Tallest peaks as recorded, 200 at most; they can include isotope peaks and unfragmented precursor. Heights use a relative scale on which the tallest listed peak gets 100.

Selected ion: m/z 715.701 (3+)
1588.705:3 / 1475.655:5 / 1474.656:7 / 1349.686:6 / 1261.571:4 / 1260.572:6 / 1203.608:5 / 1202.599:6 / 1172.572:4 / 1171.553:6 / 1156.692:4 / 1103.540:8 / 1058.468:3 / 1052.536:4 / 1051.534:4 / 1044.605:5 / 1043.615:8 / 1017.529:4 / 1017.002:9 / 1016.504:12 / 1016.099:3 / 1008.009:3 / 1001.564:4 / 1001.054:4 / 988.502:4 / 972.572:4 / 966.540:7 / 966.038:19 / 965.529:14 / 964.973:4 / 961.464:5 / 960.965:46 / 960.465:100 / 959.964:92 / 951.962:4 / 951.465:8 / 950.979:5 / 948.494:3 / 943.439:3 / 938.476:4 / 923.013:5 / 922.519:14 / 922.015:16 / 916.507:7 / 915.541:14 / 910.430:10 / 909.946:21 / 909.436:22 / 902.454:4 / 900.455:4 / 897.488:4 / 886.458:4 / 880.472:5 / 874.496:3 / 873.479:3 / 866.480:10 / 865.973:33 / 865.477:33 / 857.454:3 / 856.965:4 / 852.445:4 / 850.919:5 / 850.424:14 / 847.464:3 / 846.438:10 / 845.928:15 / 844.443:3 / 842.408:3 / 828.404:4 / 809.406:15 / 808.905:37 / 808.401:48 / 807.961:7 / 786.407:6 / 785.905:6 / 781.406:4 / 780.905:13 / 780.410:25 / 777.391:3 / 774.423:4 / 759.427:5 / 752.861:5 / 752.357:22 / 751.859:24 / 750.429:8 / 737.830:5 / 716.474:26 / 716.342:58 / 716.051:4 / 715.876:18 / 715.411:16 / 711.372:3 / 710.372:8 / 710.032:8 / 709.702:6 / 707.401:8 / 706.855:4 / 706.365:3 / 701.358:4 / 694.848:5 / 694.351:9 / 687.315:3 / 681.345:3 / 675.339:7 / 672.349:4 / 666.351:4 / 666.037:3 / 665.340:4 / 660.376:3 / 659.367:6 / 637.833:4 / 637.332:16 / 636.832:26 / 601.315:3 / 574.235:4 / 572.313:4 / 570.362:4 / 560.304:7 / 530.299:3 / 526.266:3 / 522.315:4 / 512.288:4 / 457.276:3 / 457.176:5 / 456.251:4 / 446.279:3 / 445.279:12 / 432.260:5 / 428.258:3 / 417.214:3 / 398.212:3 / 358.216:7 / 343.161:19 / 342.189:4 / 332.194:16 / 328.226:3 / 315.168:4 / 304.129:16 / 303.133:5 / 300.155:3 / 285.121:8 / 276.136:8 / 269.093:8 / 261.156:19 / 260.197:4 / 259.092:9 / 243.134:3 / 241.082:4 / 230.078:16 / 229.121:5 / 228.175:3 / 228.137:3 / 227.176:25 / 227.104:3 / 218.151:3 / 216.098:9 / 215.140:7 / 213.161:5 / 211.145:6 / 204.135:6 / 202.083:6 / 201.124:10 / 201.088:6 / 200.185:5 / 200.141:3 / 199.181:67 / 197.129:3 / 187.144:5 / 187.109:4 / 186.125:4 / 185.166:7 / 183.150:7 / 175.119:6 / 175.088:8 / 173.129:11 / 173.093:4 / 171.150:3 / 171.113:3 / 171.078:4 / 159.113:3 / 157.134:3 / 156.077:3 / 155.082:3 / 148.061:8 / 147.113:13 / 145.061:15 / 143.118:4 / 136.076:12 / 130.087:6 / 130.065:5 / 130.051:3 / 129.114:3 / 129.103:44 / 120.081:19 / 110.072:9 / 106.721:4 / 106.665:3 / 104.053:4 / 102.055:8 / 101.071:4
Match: LITW[Oxidation]LDDLRNDDVDIAGGK
Estimated confidence: 90%
Not ruled out: -
Modified residues: oxidation on W4; Explained intensity: 41%; Bonds covered: 13 of 18; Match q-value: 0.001; Protein match: Phosphoenolpyruvate synthase (ppsA, Q6LY97); Order not fixed by the main ion series: L8-V13
Fragment annotation:
y1-H2O	129.103
imm. R	129.114
y1-NH3	130.087
y1	147.113
y2-H2O	186.125
y2-NH3	187.109
a2	199.181
a2 isotope	200.185
y2	204.135
b2	227.176
y3	261.156
DIA internal	300.155
y4-NH3	315.168
b3	328.226
y4	332.194
ITW[Oxidation] internal	417.214
y5	445.279
y5 isotope	446.279
b4-H2O	512.288
b4	530.299
y6	560.304
y12++	636.832
y12++ isotope	637.332
y12++ 2nd isotope	637.833
y13++	694.351
y13++ isotope	694.848
precursor-H2O+++	709.702
precursor-H2O+++ isotope	710.032
precursor-H2O+++ 2nd isotope	710.372
y14++	751.859
y14++ isotope	752.357
y14++ 2nd isotope	752.861
y15++	808.401
y15++ isotope	808.905
y15++ 2nd isotope	809.406
y16++	909.436
y17++	959.964
y17++ isotope	960.465
y17++ 2nd isotope	960.965
y17++ 3rd isotope	961.464
y18++	1016.504
y18++ isotope	1017.002

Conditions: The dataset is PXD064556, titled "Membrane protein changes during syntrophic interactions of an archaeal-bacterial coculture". Species in the dataset: Nitratidesulfovibrio vulgaris str. Hildenborough and Methanococcus maripaludis S2. The sample: treatment: monoculture; material: whole cells; medium: CCMA medium, anaerobic, 37 °C; time: stationary phase. Enzyme: trypsin. The measurements used Orbitrap Exploris 480 as the mass spectrometer and HCD for fragmentation.